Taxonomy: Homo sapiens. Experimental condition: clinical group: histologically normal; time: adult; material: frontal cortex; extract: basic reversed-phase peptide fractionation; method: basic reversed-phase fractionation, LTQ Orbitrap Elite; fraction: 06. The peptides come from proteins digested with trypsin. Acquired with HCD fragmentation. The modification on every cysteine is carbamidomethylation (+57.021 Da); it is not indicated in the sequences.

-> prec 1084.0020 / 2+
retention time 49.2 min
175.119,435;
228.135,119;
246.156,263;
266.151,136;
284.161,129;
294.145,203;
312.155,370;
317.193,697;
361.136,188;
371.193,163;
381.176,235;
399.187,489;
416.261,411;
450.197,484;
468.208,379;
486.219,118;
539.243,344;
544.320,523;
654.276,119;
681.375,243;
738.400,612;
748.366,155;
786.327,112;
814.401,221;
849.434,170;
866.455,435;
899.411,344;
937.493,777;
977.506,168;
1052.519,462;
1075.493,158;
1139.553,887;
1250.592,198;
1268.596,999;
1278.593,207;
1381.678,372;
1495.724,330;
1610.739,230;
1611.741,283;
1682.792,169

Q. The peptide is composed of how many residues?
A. The peptide is 21 residues long.

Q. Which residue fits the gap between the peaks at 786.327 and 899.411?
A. The observed gap, 113.084, agrees with the residue mass of leucine or isoleucine (L/I), 113.084.

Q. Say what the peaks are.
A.
y1 175.119
internal NL 228.135
y2 246.156
a3 284.161
b3-H2O 294.145
b3 312.155
y3 317.193
internal SSAD 361.136
a4 371.193
b4-H2O 381.176
b4 399.187
y4 416.261
b5-H2O 468.208
b5 486.219
b6-H2O 539.243
y5 544.320
b7-H2O 654.276
y6 681.375
y7 738.400
y14++ 748.366
b8 786.327
y8-NH3 849.434
y8 866.455
b9 899.411
y9 937.493
y10 1052.519
p-NH3++ 1075.493
y11 1139.553
y12-H2O 1250.592
y12 1268.596
y13 1381.678
y14 1495.724
y15 1610.739
y15 13C 1611.741

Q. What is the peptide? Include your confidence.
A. (pyro)-QSLSSADNLESDAQGHQVAAR
P(correct): 0.99

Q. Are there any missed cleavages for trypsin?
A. None.

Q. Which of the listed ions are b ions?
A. b3, b4, b5, b8 and b9.

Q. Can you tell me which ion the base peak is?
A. The ion y12 gives the peak at m/z 1268.596; it corresponds to the last 12 residues (ESDAQGHQVAAR), charge 1+.